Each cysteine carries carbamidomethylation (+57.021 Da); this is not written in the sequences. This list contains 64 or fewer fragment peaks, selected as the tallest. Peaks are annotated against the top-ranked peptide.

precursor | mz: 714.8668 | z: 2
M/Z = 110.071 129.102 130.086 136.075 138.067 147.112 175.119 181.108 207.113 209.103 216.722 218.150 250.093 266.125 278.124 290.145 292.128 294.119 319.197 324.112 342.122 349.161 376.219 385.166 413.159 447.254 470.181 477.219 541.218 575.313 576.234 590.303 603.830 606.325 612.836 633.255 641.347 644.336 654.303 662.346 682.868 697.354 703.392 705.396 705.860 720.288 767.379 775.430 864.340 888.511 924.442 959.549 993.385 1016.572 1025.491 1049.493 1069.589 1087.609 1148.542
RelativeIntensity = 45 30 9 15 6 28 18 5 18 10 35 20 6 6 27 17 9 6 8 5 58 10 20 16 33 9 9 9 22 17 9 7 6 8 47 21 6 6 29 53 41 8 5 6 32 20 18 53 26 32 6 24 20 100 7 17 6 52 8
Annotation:
H immonium: 110.071
y1-H2O: 129.102
y1-NH3: 130.086
y1: 147.112
int(HA-CO): 181.108
int(HA): 209.103
y2: 218.150
int(GHA): 266.125
b3-CH4SO: 278.124
y3: 319.197
b3-H2O: 324.112
b3: 342.122
b4-CH4SO: 349.161
y4: 376.219
a4: 385.166
b4: 413.159
y5: 447.254
b5: 470.181
b6-CH4SO: 477.219
b6: 541.218
y7: 575.313
b7-CH4SO: 590.303
y14-H2O²⁺: 603.830
y14²⁺: 612.836
y15²⁺: 641.347
y8-H2O: 644.336
b7: 654.303
y8: 662.346
precursor-CH4SO²⁺: 682.868
b8-CH4SO: 703.392
precursor-H2O²⁺: 705.860
b8: 767.379
y9: 775.430
y10: 888.511
y11: 959.549
y12: 1016.572
y13-H2O: 1069.589
y13: 1087.609
Matches:
1. M(+15.99)GHAGAIISGAAGTAK (99%)
Modified residues: oxidation on M1
Precursor error: -0.0 ppm
Explained intensity: 76%
Backbone bonds with an ion: 14 of 15
Order not shown by the fragments: G10-A11

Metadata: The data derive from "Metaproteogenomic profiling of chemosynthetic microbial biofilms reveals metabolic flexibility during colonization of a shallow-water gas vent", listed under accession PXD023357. The sample: organism: microbial mat metagenome (Epsilon- and Gammaproteobacteria); material: filamentous microbial biofilm; setting: shallow-water marine gas vent, about 3 m depth; extract: total protein, Laemmli buffer and urea, in-gel trypsin digest; method: label-free nanoLC-MS/MS, C18, Q Exactive HF, data-dependent acquisition. Protein cleavage by trypsin.